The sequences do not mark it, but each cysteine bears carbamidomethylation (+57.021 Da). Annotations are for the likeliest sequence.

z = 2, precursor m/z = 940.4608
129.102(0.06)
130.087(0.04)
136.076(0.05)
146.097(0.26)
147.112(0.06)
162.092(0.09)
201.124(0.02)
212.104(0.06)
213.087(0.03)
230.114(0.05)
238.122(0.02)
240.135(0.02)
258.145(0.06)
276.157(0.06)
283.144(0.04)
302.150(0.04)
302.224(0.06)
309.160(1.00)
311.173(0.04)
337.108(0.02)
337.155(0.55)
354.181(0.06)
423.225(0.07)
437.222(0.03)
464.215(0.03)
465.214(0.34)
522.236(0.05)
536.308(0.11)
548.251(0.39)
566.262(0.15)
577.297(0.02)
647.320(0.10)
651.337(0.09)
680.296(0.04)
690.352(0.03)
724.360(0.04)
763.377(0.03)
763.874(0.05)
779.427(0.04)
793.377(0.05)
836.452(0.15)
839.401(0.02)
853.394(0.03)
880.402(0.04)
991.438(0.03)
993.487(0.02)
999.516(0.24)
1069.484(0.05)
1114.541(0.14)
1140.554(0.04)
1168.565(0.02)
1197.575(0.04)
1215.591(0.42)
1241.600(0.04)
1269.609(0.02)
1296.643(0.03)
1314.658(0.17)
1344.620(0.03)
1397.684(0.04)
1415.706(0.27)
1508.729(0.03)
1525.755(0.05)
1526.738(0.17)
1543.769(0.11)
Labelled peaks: 129.102 y1-H2O, 130.087 y1-NH3, 136.076 Imm-Y, 147.112 y1, 162.092 a1, 201.124 internal-TV, 212.104 internal-QT-H2O, 230.114 internal-QT, 258.145 y2-H2O, 276.157 y2, 309.160 a2, 337.155 b2, 423.225 y3, 437.222 a3, 464.215 internal-DYGK, 465.214 b3, 536.308 y4, 548.251 b4-H2O, 566.262 b4, 647.320 b5-H2O, 651.337 y5, 763.377 y13-H2O^2, 763.874 y13-NH3^2, 779.427 y6, 836.452 y7, 999.516 y8, 1114.541 y9, 1197.575 y10-H2O, 1215.591 y10, 1296.643 y11-H2O, 1314.658 y11, 1344.620 b11, 1397.684 y12-H2O, 1415.706 y12, 1525.755 y13-H2O, 1526.738 y13-NH3, 1543.769 y13
First choice: [Delta:H(2)C(2)]-YFQTVTDYGKDLFEK (strong)
PTMs: an acetaldehyde adduct on the N-terminus | Monoisotopic mass: 1878.9040 Da | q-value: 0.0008 | Neutral mass: 1878.907 Da

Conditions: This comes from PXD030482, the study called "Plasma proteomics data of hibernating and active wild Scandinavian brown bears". Sample species: Ursus arctos arctos. Sample conditions: material: blood plasma (EDTA); extract: 50K MWCO filter permeate. Digestion: trypsin. The instrument in this experiment was Q Exactive HF; ions were fragmented by HCD.